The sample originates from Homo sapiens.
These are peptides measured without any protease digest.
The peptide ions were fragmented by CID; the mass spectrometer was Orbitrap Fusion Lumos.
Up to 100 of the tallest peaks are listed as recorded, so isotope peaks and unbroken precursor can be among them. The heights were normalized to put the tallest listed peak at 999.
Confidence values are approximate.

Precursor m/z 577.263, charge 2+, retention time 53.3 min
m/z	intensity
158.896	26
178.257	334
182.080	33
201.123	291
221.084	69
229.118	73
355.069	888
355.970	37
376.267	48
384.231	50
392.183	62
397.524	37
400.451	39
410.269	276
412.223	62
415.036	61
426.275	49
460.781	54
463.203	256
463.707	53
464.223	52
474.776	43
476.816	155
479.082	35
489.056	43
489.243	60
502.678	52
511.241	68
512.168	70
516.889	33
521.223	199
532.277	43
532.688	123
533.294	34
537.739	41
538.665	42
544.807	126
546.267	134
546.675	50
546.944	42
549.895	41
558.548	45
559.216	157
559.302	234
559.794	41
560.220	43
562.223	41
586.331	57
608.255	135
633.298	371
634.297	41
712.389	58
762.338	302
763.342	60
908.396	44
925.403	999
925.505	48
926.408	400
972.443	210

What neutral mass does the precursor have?
The m/z less the proton mass (1.00728), all multiplied by 2, is 1152.511 Da.

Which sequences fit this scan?
DIYESGGHLY
ID confidence: 99%

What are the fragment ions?
182.080 -> y1, 201.123 -> a2, 229.118 -> b2, 392.183 -> b3, 463.203 -> y8²⁺, 463.707 -> y8²⁺ M+1, 489.243 -> y4, 521.223 -> b4, 546.267 -> y5, 608.255 -> b5, 633.298 -> y6, 634.297 -> y6 M+1, 762.338 -> y7, 763.342 -> y7 M+1, 925.403 -> y8, 926.408 -> y8 M+1, 972.443 -> b9

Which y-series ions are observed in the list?
y1, y4, y5, y6, y7 and y8.